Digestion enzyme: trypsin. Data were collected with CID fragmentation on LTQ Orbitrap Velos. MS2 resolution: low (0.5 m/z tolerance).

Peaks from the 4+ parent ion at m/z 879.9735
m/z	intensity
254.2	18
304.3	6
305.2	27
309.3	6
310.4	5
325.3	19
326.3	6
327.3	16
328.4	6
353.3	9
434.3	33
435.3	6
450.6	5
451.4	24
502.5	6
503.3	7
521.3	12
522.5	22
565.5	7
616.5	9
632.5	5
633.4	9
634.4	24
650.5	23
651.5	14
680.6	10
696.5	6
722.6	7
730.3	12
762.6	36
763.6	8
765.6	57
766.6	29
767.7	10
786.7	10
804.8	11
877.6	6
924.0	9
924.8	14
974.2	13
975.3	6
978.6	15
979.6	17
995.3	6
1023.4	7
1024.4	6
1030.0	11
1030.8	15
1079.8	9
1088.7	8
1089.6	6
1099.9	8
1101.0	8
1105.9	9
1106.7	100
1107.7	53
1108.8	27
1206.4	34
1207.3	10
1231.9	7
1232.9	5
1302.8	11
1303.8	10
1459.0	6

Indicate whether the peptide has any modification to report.
Yes; an iTRAQ 8-plex tag on the N-terminus, carbamidomethylation on C15, carbamidomethylation on C16, an iTRAQ 8-plex tag on K17 and an iTRAQ 8-plex tag on K23.

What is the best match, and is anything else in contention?
[+304.2054]-ESLQDTQPVGVLVDC[+57.0215]C[+57.0215]K[+304.2054]TLDQAK[+304.2054], very high

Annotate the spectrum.
b_1 (434.3); b_1 isotope (435.3); y_1 (451.4); b_2-18 (503.3); b_2 (521.3); y_2 (522.5); b_3-18 (616.5); y_3-18 (632.5); y_3-17 (633.4); b_3 (634.4); y_3 (650.5); b_10(2+) (680.6); b_11(2+) (730.3); b_4 (762.6); b_4 isotope (763.6); y_4 (765.6); y_4 isotope (766.6); b_12(2+) or y_8(2+) (786.7); y_16(3+) (804.8); b_5 (877.6); y_10(2+) (924.0); b_6 (978.6); y_6 (979.6); y_12(2+) (1030.0); y_13(2+) (1079.8); b_7-18 (1088.7); b_7 (1106.7); b_7 isotope (1107.7); y_16(2+) (1206.4); b_9 (1302.8); b_9 isotope (1303.8); b_11 (1459.0)

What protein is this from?
RNA cytidine acetyltransferase (Nat10, A6HNS0, Rattus norvegicus), residues 240 to 262 (other genes whose proteins hold it: 1).

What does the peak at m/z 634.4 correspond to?
m/z 634.4, ion b_3, the first 3 residues (ESL), charge 1+.

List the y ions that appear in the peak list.
y1, y2, y3, y4, y6, y10, y12, y13 and y16.